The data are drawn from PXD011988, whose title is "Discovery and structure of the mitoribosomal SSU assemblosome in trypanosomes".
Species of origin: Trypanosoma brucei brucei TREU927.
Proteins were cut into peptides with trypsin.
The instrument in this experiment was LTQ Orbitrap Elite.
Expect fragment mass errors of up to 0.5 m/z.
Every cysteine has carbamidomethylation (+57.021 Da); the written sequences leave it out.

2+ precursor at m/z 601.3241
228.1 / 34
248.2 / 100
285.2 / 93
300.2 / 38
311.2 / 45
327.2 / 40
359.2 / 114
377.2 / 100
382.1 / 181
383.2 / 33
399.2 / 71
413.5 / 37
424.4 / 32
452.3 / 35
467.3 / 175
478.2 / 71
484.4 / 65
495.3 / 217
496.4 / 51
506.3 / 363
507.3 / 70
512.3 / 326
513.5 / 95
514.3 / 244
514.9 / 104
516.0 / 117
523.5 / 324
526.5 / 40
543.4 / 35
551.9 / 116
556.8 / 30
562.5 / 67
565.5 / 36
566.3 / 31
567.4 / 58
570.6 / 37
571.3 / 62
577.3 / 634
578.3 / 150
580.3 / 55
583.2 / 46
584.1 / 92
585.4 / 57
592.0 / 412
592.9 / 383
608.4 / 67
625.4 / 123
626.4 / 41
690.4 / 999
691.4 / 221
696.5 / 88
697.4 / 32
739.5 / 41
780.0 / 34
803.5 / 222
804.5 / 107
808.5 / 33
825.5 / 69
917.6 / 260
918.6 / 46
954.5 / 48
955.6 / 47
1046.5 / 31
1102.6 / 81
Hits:
- VGQNILAEETK (99%)
Chemical formula: C51H88N14O19
Mass error: -1.1 ppm
Explained intensity: 76%
Backbone bonds with an ion: 9 of 10
Protein match: Uncharacterized protein (Tb11.01.1840, Q383S1)
Neutral mass: 1200.634 Da
Order not fixed by the main ion series: T10-K11
Peak labels:
690.4: y6
577.3: y5
592.0: p-18^2
506.3: y4
512.3: b5
523.5: y9^2
917.6: y8
514.3: y9-18^2
803.5: y7
691.4: y6 isotope
495.3: b5-17
382.1: b4-17
578.3: y5 isotope
625.4: b6
551.9: y10^2
359.2: y3-18
804.5: y7 isotope
248.2: y2
377.2: y3
513.5: b5 isotope
285.2: b3
696.5: b7
1102.6: y10
399.2: b4
507.3: y4 isotope
825.5: b8
608.4: b6-17
496.4: b5-17 isotope
954.5: b9
918.6: y8 isotope
626.4: b6 isotope
383.2: b4-17 isotope
808.5: b8-17
697.4: b7 isotope